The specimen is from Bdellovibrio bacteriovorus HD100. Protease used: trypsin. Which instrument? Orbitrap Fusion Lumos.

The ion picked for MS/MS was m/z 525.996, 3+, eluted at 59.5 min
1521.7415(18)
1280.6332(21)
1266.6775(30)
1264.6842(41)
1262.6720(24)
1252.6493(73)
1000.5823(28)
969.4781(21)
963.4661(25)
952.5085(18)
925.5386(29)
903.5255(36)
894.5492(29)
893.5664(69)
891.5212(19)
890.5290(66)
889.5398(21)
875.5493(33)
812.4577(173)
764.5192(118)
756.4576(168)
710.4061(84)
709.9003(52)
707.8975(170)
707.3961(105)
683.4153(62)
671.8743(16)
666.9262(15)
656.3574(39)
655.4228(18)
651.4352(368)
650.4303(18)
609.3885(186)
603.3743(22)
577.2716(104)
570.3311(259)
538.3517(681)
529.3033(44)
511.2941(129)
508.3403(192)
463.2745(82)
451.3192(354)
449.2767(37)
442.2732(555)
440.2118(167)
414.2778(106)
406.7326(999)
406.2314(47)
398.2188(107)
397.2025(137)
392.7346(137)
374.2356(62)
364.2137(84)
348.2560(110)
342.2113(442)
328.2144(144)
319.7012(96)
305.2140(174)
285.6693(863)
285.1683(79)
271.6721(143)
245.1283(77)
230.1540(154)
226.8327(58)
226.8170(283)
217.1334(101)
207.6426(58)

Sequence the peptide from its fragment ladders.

Taking the precursor at m/z 525.996 with its charge of 3+, we get a neutral mass of 1574.966 Da.

y series from the C-terminal end, starting value H2O + H+ (19.018):
y1 451.3192: +432.3014 = K(+304.21)
y2 538.3517: +87.0325 = S
y3 651.4352: +113.0835 = L/I
y4 764.5192: +113.0840 = L/I
y5 893.5664: +129.0472 = E
Intact peptide (MH+) less the final y ion: 682.41 = an unresolved gap

b fragments, read from the N-terminus, starting with one proton (1.007):
b1 442.2732: +441.2659 = H with the terminal +304.21
b2 570.3311: +128.0579 = Q
b3 683.4153: +113.0842 = L/I
b4 812.4577: +129.0424 = E
b5 925.5386: +113.0809 = L/I
Final b -> MH+ less water: 632.42 = an unresolved gap

Answer: the peptide is [TMTpro]-HQLEILSK[TMTpro], with calculated mass 1574.964 Da. The masses do not tell L from I, so that choice is not read from the ladders.

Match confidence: 0.99
What each peak is: 451.3192 is y1 | 538.3517 is y2 | 651.4352 is y3 | 764.5192 is y4 | 893.5664 is y5 | 442.2732 is b1 | 570.3311 is b2 | 285.6693 is b2^2+ | 683.4153 is b3 | 342.2113 is b3^2+ | 812.4577 is b4 | 406.7326 is b4^2+ | 925.5386 is b5 | 463.2745 is b5^2+ | 875.5493 is y5-H2O | 398.2188 is b4-NH3^2+ | 414.2778 is a1 | 655.4228 is a3 | 305.2140 is whole tag